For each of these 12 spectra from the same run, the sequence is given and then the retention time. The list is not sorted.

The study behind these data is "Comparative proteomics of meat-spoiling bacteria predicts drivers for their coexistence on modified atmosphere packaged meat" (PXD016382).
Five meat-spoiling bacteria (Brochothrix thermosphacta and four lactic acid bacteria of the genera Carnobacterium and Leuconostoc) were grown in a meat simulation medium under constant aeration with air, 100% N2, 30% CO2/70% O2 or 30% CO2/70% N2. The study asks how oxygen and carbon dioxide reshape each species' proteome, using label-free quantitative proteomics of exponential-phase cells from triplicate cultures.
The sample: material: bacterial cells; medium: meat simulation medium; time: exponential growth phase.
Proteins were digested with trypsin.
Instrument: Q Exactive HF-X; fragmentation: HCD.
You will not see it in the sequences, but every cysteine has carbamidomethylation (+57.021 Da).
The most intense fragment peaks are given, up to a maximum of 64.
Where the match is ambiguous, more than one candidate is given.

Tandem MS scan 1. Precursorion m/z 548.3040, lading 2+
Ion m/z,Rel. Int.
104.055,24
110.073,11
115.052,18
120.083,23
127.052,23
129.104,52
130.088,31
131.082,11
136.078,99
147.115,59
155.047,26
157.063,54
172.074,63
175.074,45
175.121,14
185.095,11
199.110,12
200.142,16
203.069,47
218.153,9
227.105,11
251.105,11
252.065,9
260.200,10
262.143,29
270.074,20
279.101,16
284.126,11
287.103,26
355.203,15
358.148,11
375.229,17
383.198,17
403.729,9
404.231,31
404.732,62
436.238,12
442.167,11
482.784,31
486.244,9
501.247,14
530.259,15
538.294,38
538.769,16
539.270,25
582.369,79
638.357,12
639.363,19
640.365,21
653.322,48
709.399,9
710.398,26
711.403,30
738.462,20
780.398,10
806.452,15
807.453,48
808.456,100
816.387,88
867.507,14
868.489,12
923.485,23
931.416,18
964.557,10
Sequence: MPEGVPPAVAK
Reliability: very high
Other candidates: -
Matched peaks: 582.369 -> y6 | 147.115 -> y1 | 129.104 -> y1-H2O | 130.088 -> y1-NH3 | 482.784 -> y10 2+ | 104.055 -> immonium M | 738.462 -> y8 | 200.142 -> y2-H2O | 867.507 -> y9 | 358.148 -> b3 | 964.557 -> y10 | 218.153 -> y2
Likely interfering peptide: GNDPASQYLK/2 at m/z 546.78, with 172.074 -> b2 | 260.200 -> y2 | 287.103 -> b3 | 638.357 -> y5 | 709.399 -> y6 | 806.452 -> y7
RT (min): 37.7

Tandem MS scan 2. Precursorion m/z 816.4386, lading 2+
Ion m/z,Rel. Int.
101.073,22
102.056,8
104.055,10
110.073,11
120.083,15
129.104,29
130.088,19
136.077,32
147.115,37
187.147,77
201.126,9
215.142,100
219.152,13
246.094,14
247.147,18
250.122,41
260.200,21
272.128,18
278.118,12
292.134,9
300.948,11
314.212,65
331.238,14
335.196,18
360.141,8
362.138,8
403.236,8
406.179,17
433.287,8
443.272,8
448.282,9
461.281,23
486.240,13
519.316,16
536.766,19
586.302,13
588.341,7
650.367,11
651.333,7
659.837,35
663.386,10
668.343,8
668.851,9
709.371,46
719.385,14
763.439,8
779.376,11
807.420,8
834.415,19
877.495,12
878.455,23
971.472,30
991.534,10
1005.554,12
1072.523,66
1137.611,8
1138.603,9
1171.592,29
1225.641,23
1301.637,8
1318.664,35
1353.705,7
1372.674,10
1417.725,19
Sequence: TIVFVTHDMQEALK
Reliability: very high
Other candidates: -
Matched peaks: 215.142 -> b2 | 187.147 -> a2 | 1072.523 -> y9 | 314.212 -> b3 | 709.371 -> y12 2+ | 147.115 -> y1 | 659.837 -> y11 2+ | 1318.664 -> y11 | 971.472 -> y8 | 1171.592 -> y10 | 129.104 -> y1-H2O | 461.281 -> b4 | 101.073 -> immonium Q | 260.200 -> y2 | 130.088 -> y1-NH3 | 536.766 -> y9 2+ | 1417.725 -> y12 | 834.415 -> y7 | 247.147 -> VF internal | 120.083 -> immonium F | 331.238 -> y3 | 719.385 -> y6 | 219.152 -> VF-CO internal | 486.240 -> y8 2+ | 586.302 -> y10 2+ | 110.073 -> immonium H | 1372.674 -> b12 | 104.055 -> immonium M | 201.126 -> VT internal | 102.056 -> immonium E | 1301.637 -> b11 | 433.287 -> a4 | 443.272 -> b4-H2O | 588.341 -> y5
Likely interfering peptide: NYQGYQNLMALSTK/2 at m/z 815.91, with 278.118 -> b2 | 335.196 -> y3 | 406.179 -> b3 | 448.282 -> y4 | 650.367 -> y6 | 877.495 -> y8 | 1005.554 -> y9 | 1225.641 -> y11 | 1353.705 -> y12
RT (min): 49.9

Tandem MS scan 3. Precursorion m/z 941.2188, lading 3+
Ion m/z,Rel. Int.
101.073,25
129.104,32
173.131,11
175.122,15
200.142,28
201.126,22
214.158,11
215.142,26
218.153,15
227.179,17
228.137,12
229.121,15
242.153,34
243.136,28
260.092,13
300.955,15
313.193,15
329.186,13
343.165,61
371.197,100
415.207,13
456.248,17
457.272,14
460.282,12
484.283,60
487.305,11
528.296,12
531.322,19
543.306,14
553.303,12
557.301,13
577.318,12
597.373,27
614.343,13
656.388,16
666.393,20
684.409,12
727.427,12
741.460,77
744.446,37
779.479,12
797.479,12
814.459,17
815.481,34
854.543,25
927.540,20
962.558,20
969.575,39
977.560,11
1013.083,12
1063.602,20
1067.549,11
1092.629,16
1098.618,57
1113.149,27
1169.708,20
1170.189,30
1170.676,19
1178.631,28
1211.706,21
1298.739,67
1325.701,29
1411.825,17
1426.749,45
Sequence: LEQIISIAKPAM[Oxidation]VISIEDLPIALEAK
Reliability: very high
Other candidates: -
Matched peaks: 371.197 -> b3 | 741.460 -> y7 | 1298.739 -> y12 | 484.283 -> b4 | 1098.618 -> y10 | 969.575 -> y9 | 242.153 -> QI internal | 129.104 -> y1-H2O | 243.136 -> b2 | 200.142 -> y2-H2O | 1113.149 -> y21 2+ | 597.373 -> b5 | 215.142 -> a2 | 101.073 -> immonium Q | 854.543 -> y8 | 201.126 -> y2-NH3 | 1211.706 -> y11 | 666.393 -> b6-H2O | 531.322 -> y5 | 227.179 -> II internal | 1411.825 -> y13 | 656.388 -> b12 2+ | 218.153 -> y2 | 329.186 -> y3-H2O | 415.207 -> PAM[Oxidation]V internal | 1013.083 -> y19 2+ | 528.296 -> PAM[Oxidation]VI internal | 797.479 -> b7 | 460.282 -> y4 | 684.409 -> b6 | 779.479 -> b7-H2O | 977.560 -> y18 2+ | 214.158 -> QI-CO internal
Likely interfering peptide: DLNITFDTFAGTVQAIR/2 at m/z 941.49, with 175.122 -> y1 | 229.121 -> b2 | 343.165 -> b3 | 456.248 -> b4 | 487.305 -> y4 | 557.301 -> b5 | 744.446 -> y7 | 815.481 -> y8 | 962.558 -> y9 | 1063.602 -> y10 | 1178.631 -> y11 | 1325.701 -> y12 | 1426.749 -> y13
RT (min): 63.7

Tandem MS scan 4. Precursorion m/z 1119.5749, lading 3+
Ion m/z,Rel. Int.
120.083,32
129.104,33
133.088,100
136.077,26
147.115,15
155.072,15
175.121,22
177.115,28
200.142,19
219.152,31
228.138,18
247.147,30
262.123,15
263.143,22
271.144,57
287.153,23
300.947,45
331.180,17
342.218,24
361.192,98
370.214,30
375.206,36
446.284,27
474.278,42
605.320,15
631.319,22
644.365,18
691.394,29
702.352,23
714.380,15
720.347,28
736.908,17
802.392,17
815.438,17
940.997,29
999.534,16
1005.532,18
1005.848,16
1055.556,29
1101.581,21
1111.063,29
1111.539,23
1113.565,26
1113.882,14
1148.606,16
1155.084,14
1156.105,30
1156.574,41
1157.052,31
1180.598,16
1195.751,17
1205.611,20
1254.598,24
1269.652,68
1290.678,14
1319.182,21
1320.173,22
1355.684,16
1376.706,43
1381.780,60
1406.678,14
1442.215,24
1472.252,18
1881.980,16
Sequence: VFNLMDVGANADTKPENIHQYAILASYYAK
Reliability: very high
Other candidates: -
Matched peaks: 361.192 -> b3 | 1269.652 -> y23 2+ | 1376.706 -> y25 2+ | 474.278 -> b4 | 375.206 -> FNL internal | 129.104 -> y1-H2O | 120.083 -> immonium F | 219.152 -> a2 | 247.147 -> b2 | 1055.556 -> y18 2+ | 940.997 -> y16 2+ | 720.347 -> b6 | 446.284 -> a4 | 1113.565 -> precursor-H2O 3+ | 136.077 -> immonium Y | 1442.215 -> y26 2+ | 702.352 -> y6 | 631.319 -> y5 | 1319.182 -> y24 2+ | 1205.611 -> y21 2+ | 200.142 -> y2-H2O | 228.138 -> NL internal | 802.392 -> b7-NH3 | 815.438 -> y7 | 1148.606 -> y20 2+ | 605.320 -> b5 | 147.115 -> y1 | 714.380 -> y12 2+ | 262.123 -> FN internal | 1113.882 -> precursor-NH3 3+ | 1290.678 -> y11
RT (min): 57.2

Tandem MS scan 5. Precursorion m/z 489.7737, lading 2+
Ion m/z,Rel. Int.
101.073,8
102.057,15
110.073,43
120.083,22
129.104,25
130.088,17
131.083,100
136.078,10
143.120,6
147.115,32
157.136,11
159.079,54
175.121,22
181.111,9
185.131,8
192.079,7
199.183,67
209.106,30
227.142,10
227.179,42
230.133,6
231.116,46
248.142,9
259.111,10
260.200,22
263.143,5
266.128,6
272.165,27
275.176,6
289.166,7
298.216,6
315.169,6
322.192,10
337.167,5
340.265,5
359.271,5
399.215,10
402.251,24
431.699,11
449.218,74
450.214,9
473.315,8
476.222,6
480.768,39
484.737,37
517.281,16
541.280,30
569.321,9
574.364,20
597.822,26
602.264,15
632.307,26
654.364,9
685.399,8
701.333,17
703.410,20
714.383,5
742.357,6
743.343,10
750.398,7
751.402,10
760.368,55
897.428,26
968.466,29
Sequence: QFETNVLK
Reliability: very high
Other candidates: -
Matched peaks: 480.768 -> precursor-H2O 2+ | 147.115 -> y1 | 129.104 -> y1-H2O | 120.083 -> immonium F | 260.200 -> y2 | 574.364 -> y5 | 703.410 -> y6 | 701.333 -> b6-H2O | 130.088 -> y1-NH3 | 602.264 -> b5-H2O | 102.057 -> immonium E | 259.111 -> b2-NH3 | 248.142 -> a2 | 685.399 -> y6-H2O | 473.315 -> y4 | 101.073 -> a1 | 359.271 -> y3
Likely interfering peptide: SALLIAHQDDINR/3 at m/z 489.27, with 159.079 -> b2 | 175.121 -> y1 | 272.165 -> b3 | 289.166 -> y2 | 402.251 -> y3 | 517.281 -> y4 | 632.307 -> y5 | 760.368 -> y6 | 897.428 -> y7 | 968.466 -> y8
RT (min): 39.8

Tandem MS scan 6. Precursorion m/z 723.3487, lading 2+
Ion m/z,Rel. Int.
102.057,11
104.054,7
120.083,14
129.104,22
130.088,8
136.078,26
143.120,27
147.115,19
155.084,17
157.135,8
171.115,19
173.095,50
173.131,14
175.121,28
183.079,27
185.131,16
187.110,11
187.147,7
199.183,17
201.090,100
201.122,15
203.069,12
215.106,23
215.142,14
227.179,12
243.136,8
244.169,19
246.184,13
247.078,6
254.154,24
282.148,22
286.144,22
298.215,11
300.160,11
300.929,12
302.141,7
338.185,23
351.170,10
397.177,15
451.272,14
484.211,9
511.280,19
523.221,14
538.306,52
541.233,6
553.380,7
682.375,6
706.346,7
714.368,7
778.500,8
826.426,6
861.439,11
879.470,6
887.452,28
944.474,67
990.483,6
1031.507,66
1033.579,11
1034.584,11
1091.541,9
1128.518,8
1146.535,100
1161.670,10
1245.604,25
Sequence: EAVDSGYWSLYR
Reliability: very high
Other candidates: -
Matched peaks: 201.090 -> b2 | 1146.535 -> y9 | 944.474 -> y7 | 1031.507 -> y8 | 538.306 -> y4 | 173.095 -> a2 | 887.452 -> y6 | 175.121 -> y1 | 143.120 -> AV-CO internal | 183.079 -> b2-H2O | 136.078 -> immonium Y | 1245.604 -> y10 | 215.106 -> VD internal | 338.185 -> y2 | 282.148 -> b3-H2O | 286.144 -> AVD internal | 171.115 -> AV internal | 397.177 -> b4-H2O | 451.272 -> y3 | 203.069 -> DS internal | 300.160 -> b3 | 102.057 -> a1 | 187.110 -> VD-CO internal | 484.211 -> b5-H2O | 1128.518 -> y9-H2O | 541.233 -> b6-H2O
RT (min): 50.6

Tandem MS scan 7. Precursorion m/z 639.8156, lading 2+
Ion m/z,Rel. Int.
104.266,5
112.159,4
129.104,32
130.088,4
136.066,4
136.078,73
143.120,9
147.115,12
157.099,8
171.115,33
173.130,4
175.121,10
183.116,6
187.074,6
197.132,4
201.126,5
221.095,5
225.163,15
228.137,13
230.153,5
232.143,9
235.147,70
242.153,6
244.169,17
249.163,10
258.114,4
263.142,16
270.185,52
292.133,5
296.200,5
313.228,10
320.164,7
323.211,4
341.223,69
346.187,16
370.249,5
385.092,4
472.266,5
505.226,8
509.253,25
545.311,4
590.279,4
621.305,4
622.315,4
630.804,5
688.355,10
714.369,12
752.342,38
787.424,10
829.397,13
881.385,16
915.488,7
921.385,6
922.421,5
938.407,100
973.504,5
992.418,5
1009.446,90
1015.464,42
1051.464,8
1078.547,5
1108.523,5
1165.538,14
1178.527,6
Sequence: LGVAGENEYNGR
Reliability: very high
Other candidates: -
Matched peaks: 938.407 -> y8 | 1009.446 -> y9 | 136.078 -> immonium Y | 341.223 -> b4 | 270.185 -> b3 | 752.342 -> y6 | 171.115 -> b2 | 129.104 -> GV-CO internal | 509.253 -> y4 | 881.385 -> y7 | 346.187 -> y3 | 1165.538 -> y11 | 228.137 -> GVA internal | 313.228 -> a4 | 175.121 -> y1 | 232.143 -> y2 | 143.120 -> a2 | 157.099 -> GV internal | 505.226 -> y9 2+ | 921.385 -> y8-NH3 | 187.074 -> GE internal | 1108.523 -> y10 | 992.418 -> y9-NH3 | 630.804 -> precursor-H2O 2+ | 323.211 -> b4-H2O
Likely interfering peptide: VYGEDGGQMPPK/2 at m/z 639.30, with 147.115 -> y1 | 244.169 -> y2 | 263.142 -> b2 | 320.164 -> b3 | 472.266 -> y4 | 714.369 -> y7 | 829.397 -> y8 | 1015.464 -> y10 | 1178.527 -> y11
RT (min): 32.4

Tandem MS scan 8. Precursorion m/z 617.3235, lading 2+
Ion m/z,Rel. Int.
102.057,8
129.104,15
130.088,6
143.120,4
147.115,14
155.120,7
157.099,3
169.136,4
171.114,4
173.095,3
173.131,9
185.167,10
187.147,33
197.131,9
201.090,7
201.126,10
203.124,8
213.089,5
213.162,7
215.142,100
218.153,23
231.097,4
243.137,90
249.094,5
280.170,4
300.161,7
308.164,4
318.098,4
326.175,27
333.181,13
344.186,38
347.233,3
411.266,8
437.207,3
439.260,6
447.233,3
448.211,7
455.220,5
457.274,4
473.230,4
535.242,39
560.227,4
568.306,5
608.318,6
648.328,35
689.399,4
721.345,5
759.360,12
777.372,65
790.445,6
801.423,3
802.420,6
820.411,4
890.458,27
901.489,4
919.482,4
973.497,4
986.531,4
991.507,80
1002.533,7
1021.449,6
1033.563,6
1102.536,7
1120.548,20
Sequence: IETIEISDDAK
Reliability: very high
Other candidates: -
Matched peaks: 215.142 -> a2 | 243.137 -> b2 | 991.507 -> y9 | 777.372 -> y7 | 535.242 -> y5 | 344.186 -> b3 | 648.328 -> y6 | 890.458 -> y8 | 326.175 -> b3-H2O | 218.153 -> y2 | 1120.548 -> y10 | 129.104 -> y1-H2O | 147.115 -> y1 | 333.181 -> y3 | 759.360 -> y7-H2O | 201.126 -> y2-NH3 | 102.057 -> immonium E | 448.211 -> y4 | 1102.536 -> y10-H2O | 439.260 -> b4-H2O | 608.318 -> precursor-H2O 2+ | 130.088 -> y1-NH3 | 568.306 -> b5-H2O | 973.497 -> y9-H2O | 473.230 -> ETIE internal | 457.274 -> b4 | 318.098 -> SDD internal
RT (min): 41.2

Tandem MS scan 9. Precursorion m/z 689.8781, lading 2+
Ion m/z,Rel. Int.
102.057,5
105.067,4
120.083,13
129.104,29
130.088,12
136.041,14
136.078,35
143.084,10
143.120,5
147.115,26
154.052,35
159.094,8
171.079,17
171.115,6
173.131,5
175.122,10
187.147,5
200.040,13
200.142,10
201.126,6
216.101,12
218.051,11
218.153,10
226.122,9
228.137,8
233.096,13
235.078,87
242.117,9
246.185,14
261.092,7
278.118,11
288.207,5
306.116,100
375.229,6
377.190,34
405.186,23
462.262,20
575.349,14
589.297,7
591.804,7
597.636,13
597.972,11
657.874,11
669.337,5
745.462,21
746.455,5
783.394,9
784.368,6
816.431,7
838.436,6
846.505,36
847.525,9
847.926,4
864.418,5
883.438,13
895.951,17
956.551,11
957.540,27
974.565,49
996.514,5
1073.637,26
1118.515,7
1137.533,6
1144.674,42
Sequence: SM[Oxidation]AVQTGLLSEVK
Reliability: very high
Other candidates: -
Matched peaks: 306.116 -> b3 | 235.078 -> b2 | 974.565 -> y9 | 1144.674 -> y11 | 846.505 -> y8 | 377.190 -> a4 | 129.104 -> y1-H2O | 957.540 -> y9-NH3 | 147.115 -> y1 | 1073.637 -> y10 | 405.186 -> b4 | 745.462 -> y7 | 462.262 -> y4 | 171.079 -> b2-CH4SO | 575.349 -> y5 | 246.185 -> y2 | 130.088 -> y1-NH3 | 278.118 -> a3 | 956.551 -> y9-H2O | 657.874 -> precursor-CH4SO 2+ | 200.142 -> VQ-CO internal | 242.117 -> b3-CH4SO | 228.137 -> VQ internal | 171.115 -> AV internal | 201.126 -> LS internal | 375.229 -> y3 | 102.057 -> immonium E | 143.120 -> AV-CO internal | 173.131 -> LS-CO internal
RT (min): 45.7

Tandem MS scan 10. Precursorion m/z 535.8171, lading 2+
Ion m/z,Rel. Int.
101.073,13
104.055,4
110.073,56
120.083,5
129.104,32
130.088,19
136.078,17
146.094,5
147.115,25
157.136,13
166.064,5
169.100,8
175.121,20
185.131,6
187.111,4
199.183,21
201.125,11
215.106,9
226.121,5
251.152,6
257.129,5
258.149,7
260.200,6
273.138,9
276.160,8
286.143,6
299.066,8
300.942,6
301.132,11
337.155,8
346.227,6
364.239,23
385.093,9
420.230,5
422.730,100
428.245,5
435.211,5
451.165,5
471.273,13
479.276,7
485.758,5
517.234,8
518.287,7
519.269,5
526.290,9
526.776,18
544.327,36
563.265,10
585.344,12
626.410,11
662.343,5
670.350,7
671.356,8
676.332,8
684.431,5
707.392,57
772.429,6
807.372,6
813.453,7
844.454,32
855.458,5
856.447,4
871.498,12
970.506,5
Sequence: LIHYGNVVR
Reliability: very high
Other candidates: -
Matched peaks: 422.730 -> y7 2+ | 707.392 -> y6 | 110.073 -> immonium H | 544.327 -> y5 | 844.454 -> y7 | 364.239 -> b3 | 199.183 -> a2 | 175.121 -> y1 | 136.078 -> immonium Y | 301.132 -> HY internal | 273.138 -> HY-CO internal | 479.276 -> y8 2+ | 346.227 -> b3-H2O | 251.152 -> IH internal
RT (min): 34.3

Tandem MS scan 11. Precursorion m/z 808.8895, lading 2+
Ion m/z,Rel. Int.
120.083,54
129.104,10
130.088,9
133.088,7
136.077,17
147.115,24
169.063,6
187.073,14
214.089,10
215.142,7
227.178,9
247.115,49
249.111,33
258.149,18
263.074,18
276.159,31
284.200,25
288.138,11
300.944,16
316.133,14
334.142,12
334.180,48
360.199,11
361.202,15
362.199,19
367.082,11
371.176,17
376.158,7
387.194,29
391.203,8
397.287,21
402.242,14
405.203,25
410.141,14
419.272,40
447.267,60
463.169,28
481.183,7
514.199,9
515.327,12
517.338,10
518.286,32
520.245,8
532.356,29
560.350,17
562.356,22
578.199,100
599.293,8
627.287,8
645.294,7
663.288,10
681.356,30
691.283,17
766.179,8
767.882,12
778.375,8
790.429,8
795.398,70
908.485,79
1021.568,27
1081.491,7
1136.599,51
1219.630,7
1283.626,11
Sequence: EGFM[Oxidation]DLLNYLEEK
Reliability: very high
Other candidates: -
Matched peaks: 578.199 -> b5-H2O | 908.485 -> y7 | 795.398 -> y6 | 120.083 -> immonium F | 1136.599 -> y9 | 518.286 -> y4 | 276.159 -> y2 | 681.356 -> y5 | 387.194 -> y3-H2O | 463.169 -> b4-H2O | 1021.568 -> y8 | 405.203 -> y3 | 147.115 -> y1 | 263.074 -> M[Oxidation]D internal | 258.149 -> y2-H2O | 691.283 -> b6-H2O | 136.077 -> immonium Y | 187.073 -> b2 | 410.141 -> FM[Oxidation]D internal | 316.133 -> b3-H2O | 334.142 -> b3 | 1283.626 -> y10 | 129.104 -> y1-H2O | 227.178 -> LL internal | 130.088 -> y1-NH3 | 520.245 -> NYLE internal | 778.375 -> y6-NH3 | 391.203 -> LNY internal | 376.158 -> M[Oxidation]DL internal | 1219.630 -> y10-CH4SO | 481.183 -> b4 | 645.294 -> b6-CH4SO | 169.063 -> b2-H2O
RT (min): 64.5

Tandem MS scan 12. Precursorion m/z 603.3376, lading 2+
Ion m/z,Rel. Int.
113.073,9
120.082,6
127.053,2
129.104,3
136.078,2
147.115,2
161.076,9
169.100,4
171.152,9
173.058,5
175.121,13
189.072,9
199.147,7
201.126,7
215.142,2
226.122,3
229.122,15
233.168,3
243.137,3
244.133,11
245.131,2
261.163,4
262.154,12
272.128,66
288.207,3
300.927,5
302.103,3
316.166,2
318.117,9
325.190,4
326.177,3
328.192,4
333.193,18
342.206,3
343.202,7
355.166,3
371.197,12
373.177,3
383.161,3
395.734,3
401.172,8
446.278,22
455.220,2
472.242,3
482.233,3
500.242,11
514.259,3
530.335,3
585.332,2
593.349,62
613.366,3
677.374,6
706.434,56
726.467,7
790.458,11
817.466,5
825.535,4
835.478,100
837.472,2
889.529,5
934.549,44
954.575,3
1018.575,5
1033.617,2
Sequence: GDVVEIFLASR
Reliability: very high
Other candidates: -
Matched peaks: 835.478 -> y7 | 272.128 -> b3 | 593.349 -> y5 | 706.434 -> y6 | 934.549 -> y8 | 446.278 -> y4 | 333.193 -> y3 | 229.122 -> VE internal | 175.121 -> y1 | 371.197 -> b4 | 262.154 -> y2 | 244.133 -> a3 | 500.242 -> b5 | 171.152 -> VV-CO internal | 201.126 -> VE-CO internal | 343.202 -> a4 | 199.147 -> VV internal | 120.082 -> immonium F | 817.466 -> y7-H2O | 173.058 -> b2 | 328.192 -> VVE internal | 261.163 -> IF internal | 482.233 -> b5-H2O | 233.168 -> IF-CO internal | 342.206 -> VEI internal | 243.137 -> EI internal | 316.166 -> y3-NH3 | 215.142 -> EI-CO internal | 1033.617 -> y9 | 245.131 -> y2-NH3
Likely interfering peptide: GMEVLM[Oxidation]ELIR/2 at m/z 603.82, with 189.072 -> b2 | 288.207 -> y2 | 318.117 -> b3 | 530.335 -> y4 | 677.374 -> y5 | 790.458 -> y6 | 889.529 -> y7 | 1018.575 -> y8
RT (min): 58.7